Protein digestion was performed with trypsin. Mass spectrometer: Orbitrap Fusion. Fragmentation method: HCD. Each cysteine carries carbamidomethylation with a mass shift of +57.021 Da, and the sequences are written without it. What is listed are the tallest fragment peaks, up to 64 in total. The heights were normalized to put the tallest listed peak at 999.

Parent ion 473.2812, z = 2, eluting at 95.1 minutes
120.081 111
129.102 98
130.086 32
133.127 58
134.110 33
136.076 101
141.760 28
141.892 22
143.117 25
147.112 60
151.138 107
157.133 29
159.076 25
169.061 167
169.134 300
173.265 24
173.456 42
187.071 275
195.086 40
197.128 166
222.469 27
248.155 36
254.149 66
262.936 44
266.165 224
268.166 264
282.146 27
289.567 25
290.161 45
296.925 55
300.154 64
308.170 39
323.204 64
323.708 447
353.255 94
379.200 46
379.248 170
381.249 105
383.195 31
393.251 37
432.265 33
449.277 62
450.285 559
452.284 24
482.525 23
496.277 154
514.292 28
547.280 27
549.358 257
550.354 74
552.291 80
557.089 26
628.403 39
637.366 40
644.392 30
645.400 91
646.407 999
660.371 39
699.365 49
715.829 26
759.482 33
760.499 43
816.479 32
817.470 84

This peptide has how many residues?
Residue count: 9.

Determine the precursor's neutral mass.
The expression (m/z − 1.00728) × 2 evaluates to 944.548 Da.

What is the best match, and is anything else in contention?
EGLPVALDK(+4.03)
Conf.: 99%

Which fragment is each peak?
646.407 y6 | 450.285 y4 | 323.708 y6++ | 169.134 int PV-CO | 187.071 b2 | 268.166 int GLP | 549.358 y5 | 266.165 y2 | 379.248 y3 | 169.061 b2-H2O | 197.128 int PV | 496.277 b5 | 151.138 y1 | 381.249 int LPVA | 300.154 b3 | 133.127 y1-H2O | 379.200 b4-H2O | 628.403 y6-H2O | 248.155 y2-H2O | 134.110 y1-NH3 | 282.146 b3-H2O | 159.076 a2

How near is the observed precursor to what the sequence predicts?
Calculated m/z: 473.2813; error: -0.2 ppm.

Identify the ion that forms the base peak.
The peak at m/z 646.407 is assigned to y6, which represents the last 6 residues (PVALDK), charge 1+.